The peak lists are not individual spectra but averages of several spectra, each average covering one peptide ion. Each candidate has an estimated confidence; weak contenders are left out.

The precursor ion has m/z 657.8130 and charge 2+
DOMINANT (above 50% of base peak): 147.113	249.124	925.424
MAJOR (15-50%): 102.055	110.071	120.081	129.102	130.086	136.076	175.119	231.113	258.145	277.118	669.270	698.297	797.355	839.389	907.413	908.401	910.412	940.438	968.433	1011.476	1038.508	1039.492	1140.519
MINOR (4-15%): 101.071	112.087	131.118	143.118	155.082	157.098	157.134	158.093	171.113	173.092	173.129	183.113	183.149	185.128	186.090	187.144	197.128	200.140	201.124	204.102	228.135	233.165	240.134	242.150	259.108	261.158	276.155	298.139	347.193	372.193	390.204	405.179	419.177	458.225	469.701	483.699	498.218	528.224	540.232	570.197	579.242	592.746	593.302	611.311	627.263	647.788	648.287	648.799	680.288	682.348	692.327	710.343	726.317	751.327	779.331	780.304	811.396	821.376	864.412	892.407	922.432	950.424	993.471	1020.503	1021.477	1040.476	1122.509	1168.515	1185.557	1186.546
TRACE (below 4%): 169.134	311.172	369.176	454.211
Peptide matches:
1. EFIQVAEEAEK, carrying a sodium ion in place of a proton (+21.982 Da) at an undetermined site (near certain)
From protein: Phosphoserine aminotransferase (serC, P23721) | Protein's organism: Escherichia coli
Ion assignments: y1+ = 147.113, y2+ = 276.155, y3+ = 347.193, y5+ = 627.263, y6+ = 698.297, y8+ = 925.424, y9+ = 1038.508, b2+ = 277.118, b3+ = 390.204, b7+ = 839.389, b8+ = 968.433, b10+ = 1168.515, y1-H2O+ = 129.102, y1-NH3+ = 130.086, y2-H2O+ = 258.145, y4-H2O+ = 458.225, y6-H2O+ = 680.288, y8-H2O+ = 907.413, y8-NH3+ = 908.401, y8-H2O++ = 454.211, y9-H2O+ = 1020.503, b2-H2O+ = 259.108, b3-H2O+ = 372.193, b7-H2O+ = 821.376, b8-H2O+ = 950.424, a1+ = 102.055, a2+ = 249.124, a7+ = 811.396, a8+ = 940.438, a10+ = 1140.519, internal VA-CO = 143.118, internal VA = 171.113, internal QV-CO = 200.140, internal QV = 228.135, internal FI-CO = 233.165, internal IQ = 242.150, internal FI = 261.158, imm. Q = 101.071, imm. F = 120.081

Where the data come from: Source organism: Escherichia coli. Dissociation method: HCD.